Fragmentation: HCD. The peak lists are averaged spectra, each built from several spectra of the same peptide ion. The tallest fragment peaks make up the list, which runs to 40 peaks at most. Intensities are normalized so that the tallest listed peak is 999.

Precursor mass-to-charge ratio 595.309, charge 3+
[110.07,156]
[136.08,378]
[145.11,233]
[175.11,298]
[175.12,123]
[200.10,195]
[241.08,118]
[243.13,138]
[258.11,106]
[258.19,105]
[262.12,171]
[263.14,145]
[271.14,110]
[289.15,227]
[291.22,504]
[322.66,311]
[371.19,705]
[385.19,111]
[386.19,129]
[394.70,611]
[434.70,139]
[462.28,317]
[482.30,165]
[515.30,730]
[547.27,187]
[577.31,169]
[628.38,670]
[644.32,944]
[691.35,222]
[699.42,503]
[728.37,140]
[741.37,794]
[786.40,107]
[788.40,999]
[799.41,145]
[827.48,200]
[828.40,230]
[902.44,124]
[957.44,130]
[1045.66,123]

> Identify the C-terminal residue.
Arginine (R).

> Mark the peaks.
145.11: tag ion
175.12: y1
200.10: AQ internal
243.13: EI internal
258.11: QE internal
258.19: b1
322.66: y6++
371.19: y7++
515.30: b3
547.27: y5
628.38: b4
644.32: y6
699.42: b5
741.37: y7
827.48: b6
828.40: y8
957.44: y9

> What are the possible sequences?
[iTRAQ4plex]-LQEIAQESPPGSMPR
Certainty: confident
Alternative assignments: none found

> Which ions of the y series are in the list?
y1, y5, y6, y7, y8 and y9.